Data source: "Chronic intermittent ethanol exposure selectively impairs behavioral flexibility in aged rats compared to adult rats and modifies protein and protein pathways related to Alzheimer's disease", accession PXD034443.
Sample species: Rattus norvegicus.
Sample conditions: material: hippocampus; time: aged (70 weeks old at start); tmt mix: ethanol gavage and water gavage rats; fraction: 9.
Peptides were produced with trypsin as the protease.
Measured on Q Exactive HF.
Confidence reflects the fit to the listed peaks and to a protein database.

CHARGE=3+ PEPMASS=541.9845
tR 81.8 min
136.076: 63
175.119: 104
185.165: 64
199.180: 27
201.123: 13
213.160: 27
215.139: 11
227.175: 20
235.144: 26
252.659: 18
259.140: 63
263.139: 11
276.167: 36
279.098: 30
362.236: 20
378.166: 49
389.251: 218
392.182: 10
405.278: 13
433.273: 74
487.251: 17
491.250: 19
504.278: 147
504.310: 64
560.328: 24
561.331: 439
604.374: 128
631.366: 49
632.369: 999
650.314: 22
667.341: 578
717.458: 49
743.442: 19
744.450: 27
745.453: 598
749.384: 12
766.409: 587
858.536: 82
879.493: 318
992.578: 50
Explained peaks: 175.12 [y1], 276.17 [y2], 389.25 [y3], 504.28 [y4], 667.34 [y5], 766.41 [y6], 879.49 [y7], 992.58 [y8], 362.24 [b1], 433.27 [b2], 504.31 [b3], 561.33 [b4], 632.37 [b5], 745.45 [b6], 858.54 [b7], 259.14 [y2-NH3], 487.25 [y4-NH3], 650.31 [y5-NH3], 749.38 [y6-NH3], 405.28 [a2], 604.37 [a5], 717.46 [a6], 185.17 [LV-CO internal], 199.18 [LL-CO internal], 213.16 [LV internal], 215.14 [IT internal], 227.18 [LL internal], 235.14 [VY-CO internal], 263.14 [VY internal], 279.10 [YD internal], 378.17 [VYD internal], 392.18 [YDI internal], 491.25 [LVYD internal], 136.08 [Imm-Y]
Proposed peptide: [+304.2071]-GAAGALLVYDITR
Certainty: 0.99
Modified residues: a TMTpro tag on the N-terminus
Elemental formula: C67[13C]7H123N17[15N]2O21
Precursor mass error: +0.0 ppm
Explained intensity: 97%
Backbone bonds with an ion: 12 of 12
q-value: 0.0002
Residues whose order the peaks leave open: none